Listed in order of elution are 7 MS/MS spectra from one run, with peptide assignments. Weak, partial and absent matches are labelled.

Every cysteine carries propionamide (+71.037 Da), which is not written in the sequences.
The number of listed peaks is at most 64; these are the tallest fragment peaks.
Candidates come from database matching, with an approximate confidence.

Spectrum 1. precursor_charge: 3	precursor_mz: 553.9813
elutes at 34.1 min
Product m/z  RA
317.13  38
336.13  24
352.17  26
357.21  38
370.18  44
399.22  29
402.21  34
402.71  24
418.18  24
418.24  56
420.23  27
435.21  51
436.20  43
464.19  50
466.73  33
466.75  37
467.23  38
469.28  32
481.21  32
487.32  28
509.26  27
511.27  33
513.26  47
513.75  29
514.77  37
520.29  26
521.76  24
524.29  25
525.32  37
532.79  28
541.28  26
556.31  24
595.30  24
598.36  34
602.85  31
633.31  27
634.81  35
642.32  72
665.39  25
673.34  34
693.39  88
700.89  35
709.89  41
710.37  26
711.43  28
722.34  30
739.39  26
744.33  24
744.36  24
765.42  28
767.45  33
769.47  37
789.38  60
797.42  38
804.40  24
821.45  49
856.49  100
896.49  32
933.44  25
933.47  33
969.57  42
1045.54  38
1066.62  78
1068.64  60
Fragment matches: y_4 = 487.32, y_8 = 856.49, y_9 +L = 969.57, y_10 +P = 1066.62, y_13++ +QSH = 709.89, b_10 = 1045.54, y_3-NH3 = 357.21, y_5-NH3 = 598.36, y_13-H2O++ = 700.89, b_6-H2O = 673.34, internal-QIQV = 469.28, internal-QQSH = 481.21
Peptide call: LQQSHPLSAT[Dehydrated]QIQVK
Reliability: toss-up
Close rivals: LQQSHPLS[Dehydrated]ATQIQVK (long shot)
Neutral mass: 1658.922 Da

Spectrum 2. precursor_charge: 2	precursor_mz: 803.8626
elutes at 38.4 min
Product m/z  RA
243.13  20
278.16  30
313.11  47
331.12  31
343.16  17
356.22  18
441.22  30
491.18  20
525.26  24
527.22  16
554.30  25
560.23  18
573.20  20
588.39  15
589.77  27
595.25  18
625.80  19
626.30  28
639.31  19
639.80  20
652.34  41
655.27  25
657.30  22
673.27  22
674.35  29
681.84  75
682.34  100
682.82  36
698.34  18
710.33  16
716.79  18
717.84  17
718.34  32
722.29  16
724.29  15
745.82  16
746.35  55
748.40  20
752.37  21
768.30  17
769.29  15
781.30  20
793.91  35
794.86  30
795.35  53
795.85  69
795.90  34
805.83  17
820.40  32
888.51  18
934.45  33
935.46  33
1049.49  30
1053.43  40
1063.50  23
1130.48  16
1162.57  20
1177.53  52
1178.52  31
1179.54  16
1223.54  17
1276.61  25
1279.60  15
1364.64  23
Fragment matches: y_2 +MK = 278.16, y_3 +Y = 441.22, y_4 +I = 554.30, y_6 +HE = 820.40, y_7 +N = 934.45, y_8 +E = 1063.50, y_9 +N = 1177.53, y_10 +V = 1276.61, y_12++ +AS = 717.84, y_13++ +G = 746.35, b_4 = 331.12, b_7 +VNE = 673.27, b_10 +NHE = 1053.43, b_10++ = 527.22, b_4-H2O = 313.11, b_7-H2O = 655.27, b_13-NH3++ = 722.29, prec-H2O++ = 794.86, prec-NH3++ = 795.35, prec-NH3++ iso1 = 795.85, y_7 iso1 = 935.46
Peptide call: DGASVNENHEIYMK
Reliability: near certain
Elemental formula: C67H103N19O25S
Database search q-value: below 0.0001
Neutral mass: 1605.711 Da

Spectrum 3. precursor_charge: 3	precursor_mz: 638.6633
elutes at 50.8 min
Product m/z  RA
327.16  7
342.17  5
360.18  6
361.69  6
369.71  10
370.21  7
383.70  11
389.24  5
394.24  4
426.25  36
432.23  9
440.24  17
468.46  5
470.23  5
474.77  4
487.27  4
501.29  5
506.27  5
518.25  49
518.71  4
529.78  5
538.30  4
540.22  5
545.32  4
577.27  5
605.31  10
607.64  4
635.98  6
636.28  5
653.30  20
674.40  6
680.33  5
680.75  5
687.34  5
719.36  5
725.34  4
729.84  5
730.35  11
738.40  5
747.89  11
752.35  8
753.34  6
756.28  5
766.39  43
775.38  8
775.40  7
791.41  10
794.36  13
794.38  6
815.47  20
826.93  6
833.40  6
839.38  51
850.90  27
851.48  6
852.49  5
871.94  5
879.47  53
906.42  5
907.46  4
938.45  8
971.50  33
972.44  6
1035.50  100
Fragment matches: y_3 +LEK = 389.24, y_5 +SE = 605.31, y_6 +M[Oxidation] = 752.35, y_7 +S = 839.38, y_8 +V = 938.45, y_9 +P = 1035.50, y_9++ = 518.25, b_5 = 653.30, b_5++ = 327.16, b_6 +L = 766.39, b_6++ = 383.70, b_7 +I = 879.47, b_7++ = 440.24, b_9++ +PV = 538.30, y_7-CH4SO = 775.38, y_9-CH4SO = 971.50, b_5-NH3 = 636.28, b_9-NH3++ = 529.78, a_6 = 738.40, a_7 = 851.48
Peptide call: [Formyl]-LKDHMLIPVSM[Oxidation]SELEK
Reliability: toss-up
Neutral mass: 1912.968 Da

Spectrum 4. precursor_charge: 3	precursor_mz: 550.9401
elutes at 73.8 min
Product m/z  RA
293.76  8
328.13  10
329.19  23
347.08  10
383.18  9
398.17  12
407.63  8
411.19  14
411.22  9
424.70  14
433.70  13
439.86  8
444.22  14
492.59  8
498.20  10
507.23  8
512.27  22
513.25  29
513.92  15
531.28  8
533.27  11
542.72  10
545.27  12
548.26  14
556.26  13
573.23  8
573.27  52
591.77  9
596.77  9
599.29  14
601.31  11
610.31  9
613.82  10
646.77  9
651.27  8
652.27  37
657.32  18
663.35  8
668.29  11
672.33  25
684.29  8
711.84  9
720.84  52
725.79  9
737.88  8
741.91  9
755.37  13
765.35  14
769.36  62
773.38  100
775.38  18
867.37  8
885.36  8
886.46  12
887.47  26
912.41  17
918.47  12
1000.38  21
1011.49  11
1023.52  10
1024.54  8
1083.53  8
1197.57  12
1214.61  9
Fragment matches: y_3 +GPR = 329.19, y_4 +D = 444.22, y_5 +E = 573.27, y_6 +V = 672.33, y_7 +T = 773.38, y_8 +L = 886.46, y_9 +H = 1023.52, y_9++ = 512.27, y_10 +C = 1197.57, y_10++ = 599.29, y_12++ +GW = 720.84, y_13++ +P = 769.36, y_13+++ = 513.25, b_6 = 765.35, b_6++ = 383.18, y_7-H2O = 755.37, y_12-H2O++ = 711.84, prec-NH3+++ = 545.27, internal-PGWCH = 652.27
Peptide call: LPGWCHLTVEDGPR
Reliability: near certain
Elemental formula: C73H111N21O21S
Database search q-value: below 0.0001
Neutral mass: 1649.798 Da

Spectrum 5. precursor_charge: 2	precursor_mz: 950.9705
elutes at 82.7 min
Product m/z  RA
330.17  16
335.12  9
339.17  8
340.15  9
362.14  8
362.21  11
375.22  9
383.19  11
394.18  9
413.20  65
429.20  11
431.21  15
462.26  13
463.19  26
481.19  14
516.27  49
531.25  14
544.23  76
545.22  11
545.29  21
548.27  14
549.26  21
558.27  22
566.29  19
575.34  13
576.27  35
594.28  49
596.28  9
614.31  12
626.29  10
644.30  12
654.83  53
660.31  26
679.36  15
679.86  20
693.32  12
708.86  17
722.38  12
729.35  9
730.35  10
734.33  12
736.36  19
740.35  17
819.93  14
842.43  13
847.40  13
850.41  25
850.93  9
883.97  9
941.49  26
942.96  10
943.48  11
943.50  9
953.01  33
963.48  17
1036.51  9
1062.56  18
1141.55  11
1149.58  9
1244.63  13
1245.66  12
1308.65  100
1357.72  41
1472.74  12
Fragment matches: y_12 = 1357.72, y_12++ = 679.36, y_13 +D = 1472.74, b_4 = 429.20, b_5 +D = 544.23, b_7 +PV = 740.35, y_8-H2O = 941.49, y_12++ iso1 = 679.86
Peptide call: N[Deamidated]AELDPVTTEEQVLDVK
Reliability: toss-up
Neutral mass: 1899.926 Da

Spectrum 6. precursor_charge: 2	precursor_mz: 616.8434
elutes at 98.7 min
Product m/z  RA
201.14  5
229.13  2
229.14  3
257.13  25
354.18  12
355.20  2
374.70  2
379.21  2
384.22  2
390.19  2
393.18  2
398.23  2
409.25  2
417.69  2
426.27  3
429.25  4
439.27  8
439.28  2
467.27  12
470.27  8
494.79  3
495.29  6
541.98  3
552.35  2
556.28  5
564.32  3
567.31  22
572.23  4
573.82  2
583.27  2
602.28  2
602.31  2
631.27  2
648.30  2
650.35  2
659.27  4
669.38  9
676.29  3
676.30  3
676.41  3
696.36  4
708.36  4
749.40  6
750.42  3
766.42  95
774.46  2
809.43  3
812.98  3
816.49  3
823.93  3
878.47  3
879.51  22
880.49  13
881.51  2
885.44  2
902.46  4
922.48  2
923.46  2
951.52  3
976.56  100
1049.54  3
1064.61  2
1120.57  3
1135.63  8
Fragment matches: -
Peptide call: no confident match
Neutral mass: 1231.672 Da

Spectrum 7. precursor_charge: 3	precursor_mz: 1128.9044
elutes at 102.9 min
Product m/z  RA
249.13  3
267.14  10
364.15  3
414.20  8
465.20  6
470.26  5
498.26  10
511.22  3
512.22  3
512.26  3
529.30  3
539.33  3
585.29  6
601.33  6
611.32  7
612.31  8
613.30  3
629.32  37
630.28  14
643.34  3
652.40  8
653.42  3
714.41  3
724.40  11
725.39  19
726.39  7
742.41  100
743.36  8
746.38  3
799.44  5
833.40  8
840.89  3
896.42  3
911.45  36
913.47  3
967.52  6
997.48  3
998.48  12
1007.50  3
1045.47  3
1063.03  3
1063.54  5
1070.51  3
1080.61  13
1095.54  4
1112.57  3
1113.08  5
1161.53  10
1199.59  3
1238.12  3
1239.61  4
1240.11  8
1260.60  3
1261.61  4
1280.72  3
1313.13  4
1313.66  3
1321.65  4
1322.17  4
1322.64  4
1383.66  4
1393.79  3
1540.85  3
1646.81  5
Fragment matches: y_2 +TF = 267.14, y_3 +F = 414.20, y_5 +TD = 630.28, y_6 +L = 743.36, y_8 +PA = 911.45, y_9 +S = 998.48, y_10 +Y = 1161.53, y_11 +V = 1260.60, b_7 = 629.32, b_8 +I = 742.41, b_10 +PQ = 967.52, b_11 +I = 1080.61, b_13 +SL = 1280.72, b_14 +I = 1393.79, b_15 +M[Oxidation] = 1540.85, y_2-H2O = 249.13, y_4-H2O = 511.22, y_12-H2O = 1313.66, b_6-H2O = 512.26, b_7-H2O = 611.32, b_7-NH3 = 612.31, b_8-H2O = 724.40, b_8-NH3 = 725.39, a_7 = 601.33, a_8 = 714.41, internal-TDF = 364.15, internal-TDFT = 465.20, internal-PALTD = 498.26, internal-PQISLI = 652.40
Peptide call: NVTASGVIPQISLIM[Oxidation]GPCAGGAVYSPALTDFTF
Reliability: very likely
Elemental formula: C152H238N36O47S2
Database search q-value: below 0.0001
Neutral mass: 3383.691 Da

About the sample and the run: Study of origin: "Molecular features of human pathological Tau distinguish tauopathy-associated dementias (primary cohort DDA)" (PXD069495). Sampled organism(s): Homo sapiens. Sample details: material: cerebral cortex; clinical group: chronic traumatic encephalopathy; extract: sarkosyl-insoluble fraction. Enzyme used for proteolysis: trypsin. Mass spectrometer: timsTOF Pro.